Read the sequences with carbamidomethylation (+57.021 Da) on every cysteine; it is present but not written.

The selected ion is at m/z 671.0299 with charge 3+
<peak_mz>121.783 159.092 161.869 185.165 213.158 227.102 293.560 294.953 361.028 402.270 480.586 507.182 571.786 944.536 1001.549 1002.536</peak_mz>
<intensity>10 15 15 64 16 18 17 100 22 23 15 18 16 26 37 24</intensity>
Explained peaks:
mz,ion
402.27,y4
944.54,y8
1001.55,y9
213.16,b2
185.17,a2
227.10,internal EP
159.09,immonium W
Suggested sequence: LVEPELESLGENWIAALK
Posterior probability: 60%
Precursor neutral mass: 2010.068 Da

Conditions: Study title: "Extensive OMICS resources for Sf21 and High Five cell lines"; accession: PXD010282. The study's record names Spodoptera frugiperda and Trichoplusia ni. The digest was prepared with trypsin. Charge deconvolution was applied to those fragments whose charge was readable.